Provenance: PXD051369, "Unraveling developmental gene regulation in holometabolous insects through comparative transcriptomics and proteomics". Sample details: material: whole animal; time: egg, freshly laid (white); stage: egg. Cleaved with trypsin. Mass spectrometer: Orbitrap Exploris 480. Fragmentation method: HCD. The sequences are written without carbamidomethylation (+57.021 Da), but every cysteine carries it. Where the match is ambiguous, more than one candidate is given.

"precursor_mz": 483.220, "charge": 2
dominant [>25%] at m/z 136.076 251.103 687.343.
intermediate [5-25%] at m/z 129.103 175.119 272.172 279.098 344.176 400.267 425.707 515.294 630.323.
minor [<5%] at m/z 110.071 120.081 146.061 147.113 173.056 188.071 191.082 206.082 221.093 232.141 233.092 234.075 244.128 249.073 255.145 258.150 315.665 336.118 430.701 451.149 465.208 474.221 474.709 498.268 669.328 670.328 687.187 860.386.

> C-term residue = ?
Arginine (R).

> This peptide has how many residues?
The peptide is 8 residues long.

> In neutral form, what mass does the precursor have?
Result 964.425 Da; calc: (m/z − 1.00728) × 2.

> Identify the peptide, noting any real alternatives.
1. DYGDDKPR | 99%

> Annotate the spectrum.
| m/z | ion |
|---|---|
| 175.12 | y1 |
| 272.17 | y2 |
| 400.27 | y3 |
| 515.29 | y4 |
| 258.15 | y4++ |
| 630.32 | y5 |
| 315.67 | y5++ |
| 687.34 | y6 |
| 344.18 | y6++ |
| 425.71 | y7++ |
| 279.10 | b2 |
| 336.12 | b3 |
| 451.15 | b4 |
| 255.15 | y2-NH3 |
| 498.27 | y4-NH3 |
| 669.33 | y6-H2O |
| 251.10 | a2 |
| 474.71 | p-NH3++ |
| 173.06 | int(GD) |
| 221.09 | int(YG) |
| 244.13 | int(DK) |
| 136.08 | imm Y |

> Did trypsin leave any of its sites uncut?
Count: 0.

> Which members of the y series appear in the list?
y1, y2, y3, y4, y5, y6 and y7.